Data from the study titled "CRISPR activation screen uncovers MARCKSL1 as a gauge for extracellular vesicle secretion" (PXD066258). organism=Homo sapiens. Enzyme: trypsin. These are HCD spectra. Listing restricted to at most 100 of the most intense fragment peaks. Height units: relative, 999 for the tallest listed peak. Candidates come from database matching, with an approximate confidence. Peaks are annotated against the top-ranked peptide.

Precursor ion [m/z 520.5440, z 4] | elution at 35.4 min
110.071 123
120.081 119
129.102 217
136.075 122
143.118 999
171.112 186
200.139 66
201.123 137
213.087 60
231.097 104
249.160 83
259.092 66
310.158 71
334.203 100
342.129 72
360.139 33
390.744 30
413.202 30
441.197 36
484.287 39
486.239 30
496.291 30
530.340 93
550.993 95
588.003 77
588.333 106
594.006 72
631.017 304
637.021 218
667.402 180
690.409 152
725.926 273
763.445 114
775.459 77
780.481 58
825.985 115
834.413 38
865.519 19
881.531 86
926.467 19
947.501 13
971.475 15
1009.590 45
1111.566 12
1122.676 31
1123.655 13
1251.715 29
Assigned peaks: 530.340 (y4); 667.402 (y5 +H); 334.203 (y5++); 780.481 (y6 +L); 390.744 (y6++); 881.531 (y7 +T); 1009.590 (y8 +Q); 1122.676 (y9 +L); 1251.715 (y10 +E); 690.409 (y11++ +K); 725.926 (y12++ +A); 484.287 (y12+++); 775.459 (y13++ +V); 825.985 (y14++ +T); 550.993 (y14+++); 594.006 (y15+++ +E); 637.021 (y16+++ +E); 171.112 (b2 +GL); 129.102 (y1-H2O); 200.139 (y3-NH3++); 496.291 (y8-H2O++); 143.118 (a2); 201.123 (internal TV); 213.087 (internal ET-H2O); 231.097 (internal ET); 259.092 (internal EE); 342.129 (internal EET-H2O); 360.139 (internal EET); 110.071 (imm H)
Rank 1: GLEETVAKELQTLHNLRK (confidence 99%)
Modified residues: none; Monoisotopic mass: 2078.1484 Da; Matched intensity: 76%; Bond coverage: 13 of 17; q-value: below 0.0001; Organism: Homo sapiens; Precursor neutral mass: 2078.147 Da; Order not shown by the fragments: G1-L2, N15-K18